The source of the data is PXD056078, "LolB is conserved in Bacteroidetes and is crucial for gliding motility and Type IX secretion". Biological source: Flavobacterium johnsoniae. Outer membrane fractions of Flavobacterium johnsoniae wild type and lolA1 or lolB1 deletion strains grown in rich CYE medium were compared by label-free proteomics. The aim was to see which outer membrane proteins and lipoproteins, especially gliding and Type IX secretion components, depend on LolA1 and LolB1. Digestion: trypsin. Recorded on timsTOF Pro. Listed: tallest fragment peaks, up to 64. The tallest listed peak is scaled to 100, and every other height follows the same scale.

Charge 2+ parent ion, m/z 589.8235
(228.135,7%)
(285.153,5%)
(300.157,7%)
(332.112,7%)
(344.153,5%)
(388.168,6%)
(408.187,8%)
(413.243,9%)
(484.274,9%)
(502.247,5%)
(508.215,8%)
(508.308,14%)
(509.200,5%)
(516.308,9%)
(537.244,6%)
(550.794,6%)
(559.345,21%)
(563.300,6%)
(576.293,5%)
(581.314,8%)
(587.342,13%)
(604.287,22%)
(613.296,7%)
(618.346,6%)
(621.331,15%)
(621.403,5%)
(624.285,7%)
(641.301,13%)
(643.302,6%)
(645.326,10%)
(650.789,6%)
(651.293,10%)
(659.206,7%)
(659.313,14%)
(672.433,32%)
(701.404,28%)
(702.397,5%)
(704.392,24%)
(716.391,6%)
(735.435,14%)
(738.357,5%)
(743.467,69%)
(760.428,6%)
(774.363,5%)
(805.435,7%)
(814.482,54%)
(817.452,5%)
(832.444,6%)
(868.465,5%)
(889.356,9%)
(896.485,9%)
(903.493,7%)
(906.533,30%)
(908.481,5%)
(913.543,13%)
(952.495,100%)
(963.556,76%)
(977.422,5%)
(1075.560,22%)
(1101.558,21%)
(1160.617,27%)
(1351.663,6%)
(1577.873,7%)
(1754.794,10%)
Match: NTGYAIDALLK
Reliability: secure
Modifications: none; Formula: C53H87N13O17; Calculated monoisotopic mass: 1177.6343 Da; Mass error: -1.6 ppm; Bond coverage: 5 of 10; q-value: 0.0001; Observed mass: 1177.632 Da; Order not fixed by the main ion series: N1-T2, D7-K11
Ions assigned: 300.157 -> int AID; 413.243 -> int IDAL; 559.345 -> y_5; 581.314 -> precursor-NH3++; 672.433 -> y_6; 743.467 -> y_7; 906.533 -> y_8; 963.556 -> y_9